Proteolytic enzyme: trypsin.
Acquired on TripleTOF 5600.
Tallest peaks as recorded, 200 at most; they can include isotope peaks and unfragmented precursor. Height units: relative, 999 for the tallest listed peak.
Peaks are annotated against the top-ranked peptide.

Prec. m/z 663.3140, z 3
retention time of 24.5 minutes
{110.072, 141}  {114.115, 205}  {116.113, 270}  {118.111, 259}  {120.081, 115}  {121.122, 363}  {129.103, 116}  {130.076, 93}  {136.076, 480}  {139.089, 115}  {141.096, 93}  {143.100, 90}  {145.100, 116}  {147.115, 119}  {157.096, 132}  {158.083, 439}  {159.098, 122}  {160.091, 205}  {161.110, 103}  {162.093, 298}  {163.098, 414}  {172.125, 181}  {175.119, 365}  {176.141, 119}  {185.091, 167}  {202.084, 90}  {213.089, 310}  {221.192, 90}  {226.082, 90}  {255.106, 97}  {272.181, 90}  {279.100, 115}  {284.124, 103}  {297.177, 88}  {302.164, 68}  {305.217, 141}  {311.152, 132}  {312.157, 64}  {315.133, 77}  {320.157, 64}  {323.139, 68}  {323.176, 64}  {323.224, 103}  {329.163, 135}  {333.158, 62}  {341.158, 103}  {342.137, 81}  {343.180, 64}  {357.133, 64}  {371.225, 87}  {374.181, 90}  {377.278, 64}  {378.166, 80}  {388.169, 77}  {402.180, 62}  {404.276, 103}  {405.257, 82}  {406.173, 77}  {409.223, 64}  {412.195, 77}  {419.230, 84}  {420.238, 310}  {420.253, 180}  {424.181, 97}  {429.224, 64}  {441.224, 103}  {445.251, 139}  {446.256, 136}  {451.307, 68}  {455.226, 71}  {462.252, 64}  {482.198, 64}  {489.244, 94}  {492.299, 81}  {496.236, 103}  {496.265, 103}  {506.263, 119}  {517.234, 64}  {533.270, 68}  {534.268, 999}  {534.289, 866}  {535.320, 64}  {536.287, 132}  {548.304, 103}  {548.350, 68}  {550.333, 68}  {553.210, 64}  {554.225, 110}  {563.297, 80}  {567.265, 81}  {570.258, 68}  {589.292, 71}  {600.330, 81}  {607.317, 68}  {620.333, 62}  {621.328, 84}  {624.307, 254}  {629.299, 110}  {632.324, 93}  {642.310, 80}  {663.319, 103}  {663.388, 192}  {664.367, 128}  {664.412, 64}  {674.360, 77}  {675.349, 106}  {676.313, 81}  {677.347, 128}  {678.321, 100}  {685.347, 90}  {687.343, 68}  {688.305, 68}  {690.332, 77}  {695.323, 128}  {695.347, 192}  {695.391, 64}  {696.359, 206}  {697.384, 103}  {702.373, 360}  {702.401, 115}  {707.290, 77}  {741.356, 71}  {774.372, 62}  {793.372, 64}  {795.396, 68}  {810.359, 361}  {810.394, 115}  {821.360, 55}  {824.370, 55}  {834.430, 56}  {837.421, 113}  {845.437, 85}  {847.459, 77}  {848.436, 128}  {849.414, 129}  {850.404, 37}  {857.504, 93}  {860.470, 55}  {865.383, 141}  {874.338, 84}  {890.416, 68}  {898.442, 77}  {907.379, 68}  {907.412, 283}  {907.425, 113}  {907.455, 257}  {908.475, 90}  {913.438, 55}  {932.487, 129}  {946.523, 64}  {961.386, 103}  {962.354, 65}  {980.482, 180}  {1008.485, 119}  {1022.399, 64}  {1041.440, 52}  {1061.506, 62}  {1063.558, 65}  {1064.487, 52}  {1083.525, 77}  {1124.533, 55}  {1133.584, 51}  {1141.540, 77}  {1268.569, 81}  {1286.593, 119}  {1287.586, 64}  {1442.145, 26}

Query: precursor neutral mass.
1986.920 Da, i.e. (m/z − 1.00728) × 3.

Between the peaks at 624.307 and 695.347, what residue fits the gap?
Between the peaks lies a gap of 71.040, matching alanine (A), for which the residue mass is 71.037.

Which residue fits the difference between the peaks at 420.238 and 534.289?
Difference 114.051, in line with asparagine (N) (residue mass 114.043).

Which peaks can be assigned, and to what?
y1 = 175.12, y3 = 409.22, y6 = 624.31, y7 = 695.35, y8 = 810.36, y9 = 907.43, y10 = 1008.49, b1 = 420.24, b2 = 534.29, b4 = 702.37, b6 = 980.48, y7-H2O = 677.35, y7-NH3 = 678.32, y9-NH3 = 890.42, y10-NH3++ = 496.24, y12-H2O = 1268.57, b4-NH3 = 685.35, b7-NH3 = 1064.49, p+++ = 663.32, int PDA = 284.12, int DAGA = 315.13, immonium Y = 136.08, reporter ion = 114.12, reporter ion = 116.11, reporter ion = 118.11, reporter ion = 121.12

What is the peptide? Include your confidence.
[iTRAQ8plex]-DNPAYDTPDAGASFSR, high

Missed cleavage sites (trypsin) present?
No missed sites.

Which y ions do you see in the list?
y1, y3, y6, y7, y8, y9 and y10.

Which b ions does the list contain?
b1, b2, b4 and b6.